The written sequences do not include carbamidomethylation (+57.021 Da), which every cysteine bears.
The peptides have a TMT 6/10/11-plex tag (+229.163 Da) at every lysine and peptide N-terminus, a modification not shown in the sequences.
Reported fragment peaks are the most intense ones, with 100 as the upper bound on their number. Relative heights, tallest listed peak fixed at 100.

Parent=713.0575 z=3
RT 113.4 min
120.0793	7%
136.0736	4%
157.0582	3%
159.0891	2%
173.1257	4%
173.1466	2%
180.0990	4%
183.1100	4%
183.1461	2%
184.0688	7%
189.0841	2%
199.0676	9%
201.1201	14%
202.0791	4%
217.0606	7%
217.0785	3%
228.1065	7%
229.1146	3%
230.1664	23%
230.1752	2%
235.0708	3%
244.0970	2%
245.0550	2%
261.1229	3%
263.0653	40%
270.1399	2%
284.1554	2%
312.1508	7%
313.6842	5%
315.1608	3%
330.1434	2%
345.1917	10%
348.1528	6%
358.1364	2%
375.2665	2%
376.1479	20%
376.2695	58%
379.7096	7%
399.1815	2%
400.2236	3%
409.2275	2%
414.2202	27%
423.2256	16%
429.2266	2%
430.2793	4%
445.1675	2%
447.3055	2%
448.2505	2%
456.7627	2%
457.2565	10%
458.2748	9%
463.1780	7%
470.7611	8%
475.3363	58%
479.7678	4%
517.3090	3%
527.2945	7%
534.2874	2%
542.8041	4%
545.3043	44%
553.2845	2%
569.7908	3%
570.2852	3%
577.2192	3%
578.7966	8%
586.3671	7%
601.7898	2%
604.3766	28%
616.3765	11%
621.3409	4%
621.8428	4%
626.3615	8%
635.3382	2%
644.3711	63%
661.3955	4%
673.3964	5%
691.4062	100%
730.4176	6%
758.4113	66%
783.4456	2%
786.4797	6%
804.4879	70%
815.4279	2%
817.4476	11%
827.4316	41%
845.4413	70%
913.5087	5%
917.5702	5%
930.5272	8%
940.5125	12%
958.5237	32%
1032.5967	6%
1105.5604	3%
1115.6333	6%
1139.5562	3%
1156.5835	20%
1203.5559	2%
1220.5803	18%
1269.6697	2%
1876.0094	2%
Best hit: DLSVNSLM[Oxidation]DILSEVK
Probability: 99%
Mods: oxidation on M8
Chemical formula: C87[13C]8H163N19[15N]2O31S
Calculated monoisotopic mass: 2136.1754 Da
Matched intensity: 82%
Cleavages seen: 14 of 14
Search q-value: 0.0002
Taxon: Mus musculus
Measured neutral mass: 2136.151 Da
Order taken from the database: none
Peaks accounted for:
173.1257  internal LS-CO
183.1100  internal LS-H2O
184.0688  internal NS-H2O
189.0841  internal SE-CO
199.0676  internal SE-H2O
201.1201  internal LS
202.0791  internal NS
217.0785  internal SE
229.1146  internal DI
230.1664  intact tag
235.0708  internal M[Oxidation]D-CO
261.1229  internal LM[Oxidation]
263.0653  internal M[Oxidation]D
315.1608  internal NSL
330.1434  internal SLM[Oxidation]-H2O
345.1917  b_1
348.1528  internal SLM[Oxidation]
376.1479  internal LM[Oxidation]D
376.2695  y_1
429.2266  internal DILS
430.2793  a_2
458.2748  b_2
463.1780  internal SLM[Oxidation]D
475.3363  y_2
517.3090  a_3
527.2945  b_3-H2O
545.3043  b_3
586.3671  y_3-H2O
604.3766  y_3
616.3765  a_4
626.3615  b_4-H2O
644.3711  b_4
673.3964  y_4-H2O
691.4062  y_4
730.4176  a_5
758.4113  b_5
786.4797  y_5-H2O
804.4879  y_5
817.4476  a_6
827.4316  b_6-H2O
845.4413  b_6
917.5702  y_6
930.5272  a_7
940.5125  b_7-H2O
958.5237  b_7
1032.5967  y_7
1105.5604  b_8
1115.6333  y_8-CH4SO
1156.5835  b_9-CH4SO
1203.5559  b_9-NH3
1220.5803  b_9
1269.6697  b_10-CH4SO

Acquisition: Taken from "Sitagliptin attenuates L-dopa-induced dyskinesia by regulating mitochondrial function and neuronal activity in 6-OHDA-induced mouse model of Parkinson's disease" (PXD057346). The biological source of the sample is Mus musculus. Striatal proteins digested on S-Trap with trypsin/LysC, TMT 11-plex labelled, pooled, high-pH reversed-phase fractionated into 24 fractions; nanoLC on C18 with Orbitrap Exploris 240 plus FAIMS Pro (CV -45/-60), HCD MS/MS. Sample conditions: run type: fraction series; material: striatum; mixed conditions: vehicle + L-dopa and sitagliptin + L-dopa; fraction: fraction 07. Proteins were proteolysed with trypsin. Instrument and fragmentation method: Orbitrap Exploris 240, HCD.